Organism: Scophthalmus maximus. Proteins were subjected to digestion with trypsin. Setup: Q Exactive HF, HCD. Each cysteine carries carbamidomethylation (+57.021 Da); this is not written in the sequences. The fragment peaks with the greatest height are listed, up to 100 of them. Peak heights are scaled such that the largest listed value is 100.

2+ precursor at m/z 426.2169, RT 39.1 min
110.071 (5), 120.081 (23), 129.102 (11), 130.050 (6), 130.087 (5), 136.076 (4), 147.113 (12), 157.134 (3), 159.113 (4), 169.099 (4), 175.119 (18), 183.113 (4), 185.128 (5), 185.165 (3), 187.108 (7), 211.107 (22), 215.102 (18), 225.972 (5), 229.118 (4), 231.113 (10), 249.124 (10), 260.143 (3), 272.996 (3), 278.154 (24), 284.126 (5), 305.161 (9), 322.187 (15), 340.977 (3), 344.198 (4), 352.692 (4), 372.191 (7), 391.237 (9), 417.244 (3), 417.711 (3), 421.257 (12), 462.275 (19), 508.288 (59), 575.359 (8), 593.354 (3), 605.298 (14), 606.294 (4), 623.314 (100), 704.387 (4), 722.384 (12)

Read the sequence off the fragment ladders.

The precursor is at m/z 426.2169, its charge is 2+, and its neutral mass is 850.419 Da.

The y ions, taken from the C-terminus, build up from water plus a proton (19.018):
y1 175.119: +156.101 = R
y2 322.187: +147.068 = F
y3 421.257: +99.070 = V
y4 508.288: +87.031 = S
y5 623.314: +115.026 = D
y6 722.384: +99.070 = V
Delta mass, final y ion to intact peptide (MH+): 129.04 = perhaps E

b series from the N-terminal end, starting value H+ (1.007):
b1 130.050: +129.043 = perhaps E
b2 229.118: +99.068 = V

Reading, N- to C-terminus: {129.043}VDSVFR (unresolved stretches are given as masses).

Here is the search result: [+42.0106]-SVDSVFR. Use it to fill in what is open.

Gap 129.043 -> [+42.0106]-S (129.043)
The whole peptide comes to 850.418 Da, against 850.419 measured.

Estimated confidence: near certain, 99%
Assigned peaks: y5 = 623.314 | y4 = 508.288 | F immonium = 120.081 | b2-H2O = 211.107 | int(VD) = 215.102 | y1 = 175.119 | y2 = 322.187 | y5-H2O = 605.298 | y6 = 722.384 | y3 = 421.257 | y2-NH3 = 305.161 | int(SV) = 187.108 | b1 = 130.050 | int(SV-H2O) = 169.099 | int(SV-CO) = 159.113 | y5-NH3 = 606.294 | y6-H2O^2 = 352.692 | b2 = 229.118